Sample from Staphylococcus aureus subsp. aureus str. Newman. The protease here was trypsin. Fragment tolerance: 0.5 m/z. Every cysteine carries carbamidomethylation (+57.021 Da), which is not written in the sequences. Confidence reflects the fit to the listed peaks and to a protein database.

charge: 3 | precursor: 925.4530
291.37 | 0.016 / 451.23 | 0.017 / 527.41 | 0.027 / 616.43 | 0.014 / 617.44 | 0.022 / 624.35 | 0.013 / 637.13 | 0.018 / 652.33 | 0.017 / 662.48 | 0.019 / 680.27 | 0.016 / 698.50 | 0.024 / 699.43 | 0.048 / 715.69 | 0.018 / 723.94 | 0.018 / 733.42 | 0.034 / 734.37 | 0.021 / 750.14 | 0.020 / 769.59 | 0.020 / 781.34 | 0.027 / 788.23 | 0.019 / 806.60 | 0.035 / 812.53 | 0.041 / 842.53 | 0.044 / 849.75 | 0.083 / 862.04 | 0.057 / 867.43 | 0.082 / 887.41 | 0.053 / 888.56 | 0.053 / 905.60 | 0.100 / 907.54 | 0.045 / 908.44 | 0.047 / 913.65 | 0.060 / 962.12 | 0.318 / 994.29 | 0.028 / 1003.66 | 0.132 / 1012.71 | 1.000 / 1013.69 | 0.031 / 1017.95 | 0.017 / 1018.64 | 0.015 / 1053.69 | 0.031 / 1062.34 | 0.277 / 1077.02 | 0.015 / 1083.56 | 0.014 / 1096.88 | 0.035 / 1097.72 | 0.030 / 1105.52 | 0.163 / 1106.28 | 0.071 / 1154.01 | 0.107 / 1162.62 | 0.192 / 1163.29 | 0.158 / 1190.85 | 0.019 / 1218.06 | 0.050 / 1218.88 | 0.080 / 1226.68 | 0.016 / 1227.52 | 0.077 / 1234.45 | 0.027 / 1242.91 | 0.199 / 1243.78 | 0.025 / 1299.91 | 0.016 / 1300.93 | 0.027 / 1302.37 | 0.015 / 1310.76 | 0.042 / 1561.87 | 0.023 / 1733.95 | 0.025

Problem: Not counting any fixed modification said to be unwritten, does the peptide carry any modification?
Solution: Yes - a heavy SILAC label on K20, a heavy SILAC label on K25 and a heavy SILAC label on K26.

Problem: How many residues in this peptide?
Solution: 26 amino acid residues.

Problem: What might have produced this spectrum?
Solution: SSFENSVTAPAGNQGHGLDK[Label:13C(6)15N(2)]SEFDK[Label:13C(6)15N(2)]K[Label:13C(6)15N(2)]
Est. probability: 98%
Other candidates: none

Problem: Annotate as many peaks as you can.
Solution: y19 2+ at 1012.71, y18 2+ at 962.12, y20 2+ at 1062.34, b24 2+ at 1242.91, y22 2+ at 1162.62, y21 2+ at 1105.52, b20 2+ or y19-H2O 2+ at 1003.66, y22-H2O 2+ or y22-NH3 2+ at 1154.01, y7 at 905.60, y24 3+ at 867.43, y7-H2O at 887.41, y23-H2O 2+ at 1218.06, y15 2+ at 842.53, b7-H2O at 733.42, y24 2+ at 1300.93, b21 3+ at 698.50, b4 at 451.23

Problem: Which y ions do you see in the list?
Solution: y7, y15, y18, y19, y20, y21, y22 and y24.

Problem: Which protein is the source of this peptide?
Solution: Aconitate hydratase A (acnA, P63433), residues 392 to 417.